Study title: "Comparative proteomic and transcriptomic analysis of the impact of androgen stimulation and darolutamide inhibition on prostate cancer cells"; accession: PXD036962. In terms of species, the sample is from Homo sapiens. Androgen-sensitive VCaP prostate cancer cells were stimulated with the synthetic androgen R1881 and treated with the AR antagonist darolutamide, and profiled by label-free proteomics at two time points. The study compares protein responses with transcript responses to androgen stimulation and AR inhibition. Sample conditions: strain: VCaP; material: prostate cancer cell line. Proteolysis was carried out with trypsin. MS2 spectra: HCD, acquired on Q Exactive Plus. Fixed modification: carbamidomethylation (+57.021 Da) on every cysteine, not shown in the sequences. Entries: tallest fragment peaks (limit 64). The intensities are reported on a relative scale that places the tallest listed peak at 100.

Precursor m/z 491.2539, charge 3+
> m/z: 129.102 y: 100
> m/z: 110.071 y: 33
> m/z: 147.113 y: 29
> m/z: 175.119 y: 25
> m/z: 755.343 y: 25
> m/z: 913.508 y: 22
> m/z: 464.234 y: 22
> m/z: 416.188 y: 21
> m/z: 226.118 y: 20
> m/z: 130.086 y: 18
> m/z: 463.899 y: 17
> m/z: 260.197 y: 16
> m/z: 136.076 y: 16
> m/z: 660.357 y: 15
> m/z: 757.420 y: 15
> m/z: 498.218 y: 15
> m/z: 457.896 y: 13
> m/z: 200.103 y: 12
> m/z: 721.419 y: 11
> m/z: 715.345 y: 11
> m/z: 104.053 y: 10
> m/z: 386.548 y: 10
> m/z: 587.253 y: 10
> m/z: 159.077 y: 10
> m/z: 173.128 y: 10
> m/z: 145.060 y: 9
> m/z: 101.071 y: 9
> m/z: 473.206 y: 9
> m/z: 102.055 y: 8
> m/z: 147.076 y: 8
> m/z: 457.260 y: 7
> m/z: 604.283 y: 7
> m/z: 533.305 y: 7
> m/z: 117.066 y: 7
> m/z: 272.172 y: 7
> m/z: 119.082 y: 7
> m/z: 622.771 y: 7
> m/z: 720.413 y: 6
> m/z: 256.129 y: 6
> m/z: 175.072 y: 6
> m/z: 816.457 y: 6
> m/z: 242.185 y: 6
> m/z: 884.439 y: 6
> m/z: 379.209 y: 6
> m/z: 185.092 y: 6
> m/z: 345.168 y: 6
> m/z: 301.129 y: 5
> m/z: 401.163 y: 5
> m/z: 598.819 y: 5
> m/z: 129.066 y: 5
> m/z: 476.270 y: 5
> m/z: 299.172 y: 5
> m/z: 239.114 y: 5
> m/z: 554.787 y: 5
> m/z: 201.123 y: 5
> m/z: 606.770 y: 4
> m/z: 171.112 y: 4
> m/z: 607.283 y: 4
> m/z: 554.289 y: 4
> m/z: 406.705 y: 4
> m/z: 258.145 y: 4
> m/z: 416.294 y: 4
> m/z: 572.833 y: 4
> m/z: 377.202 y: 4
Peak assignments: y1+ +K = 147.113 | y2+ +L = 260.197 | y4+ +TD = 476.270 | y6+ +PS = 660.357 | y7++ +P = 379.209 | b4+ = 416.188 | b5+ +G = 473.206 | b6+ +N = 587.253 | b7+ +K = 715.345 | b8++ +P = 406.705 | y1-H2O+ = 129.102 | y1-NH3+ = 130.086 | y2-H2O+ = 242.185 | PSTD internal = 401.163 | PPSTD internal = 498.218
Top candidate: RSGN(deam)GNKPPSTDLK
Confidence: 90%
Lower-ranked matches: n/a
Chemical formula: C60H102N20O23 | Precursor error: -1.9 ppm | From protein: Ras-related protein Rab-13 (RAB13, P51153) | Location: 177-190 | Species: Homo sapiens